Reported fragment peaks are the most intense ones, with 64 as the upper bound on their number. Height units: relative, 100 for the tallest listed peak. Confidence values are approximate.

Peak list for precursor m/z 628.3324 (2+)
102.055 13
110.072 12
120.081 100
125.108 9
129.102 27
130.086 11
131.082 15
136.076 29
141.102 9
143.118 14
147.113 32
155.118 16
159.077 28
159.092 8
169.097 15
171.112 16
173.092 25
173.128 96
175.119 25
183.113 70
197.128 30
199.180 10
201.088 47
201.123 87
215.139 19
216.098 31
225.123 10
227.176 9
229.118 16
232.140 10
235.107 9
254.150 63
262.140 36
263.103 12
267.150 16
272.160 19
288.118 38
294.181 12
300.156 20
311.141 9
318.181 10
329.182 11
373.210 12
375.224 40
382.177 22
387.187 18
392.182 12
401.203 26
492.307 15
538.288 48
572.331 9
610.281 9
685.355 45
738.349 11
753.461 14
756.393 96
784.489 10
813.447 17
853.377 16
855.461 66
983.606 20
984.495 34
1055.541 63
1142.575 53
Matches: {"LSAEVAFYLDK": "99%"}
Modifications: none
Elemental formula: C59H90N12O18
Calculated monoisotopic mass: 1254.6496 Da
Precursor mass error: +0.5 ppm
Matched intensity: 78%
Bond coverage: 10 of 10
Source protein: Apolipophorin (PSYICH_LOCUS3168, A0A9P0CET2)
Protein's organism: Psylliodes chrysocephalus
Observed mass: 1254.650 Da
Order not shown by the fragments: none
What each peak is:
147.11 y1
262.14 y2
375.22 y3
538.29 y4
685.36 y5
756.39 y6
855.46 y7
984.50 y8
1055.54 y9
1142.58 y10
201.12 b2
272.16 b3
401.20 b4
129.10 y1-H2O
130.09 y1-NH3
183.11 b2-H2O
254.15 b3-H2O
173.13 a2
373.21 a4
131.08 internal SA-CO
143.12 internal VA-CO
159.08 internal SA
171.11 internal VA
173.09 internal AE-CO
201.09 internal AE
229.12 internal EV
288.12 internal SAE
300.16 internal AEV
311.14 internal FY
318.18 internal VAF
382.18 internal AFY
387.19 internal SAEV
392.18 internal YLD
102.06 immonium E
120.08 immonium F
136.08 immonium Y

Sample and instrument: Material from Psylliodes chrysocephalus was analysed. Conditions of this sample: material: whole body, adult females (pool of 4). Enzymatic digestion was performed using trypsin. For these measurements the instrument was Q Exactive and fragmentation was done by HCD.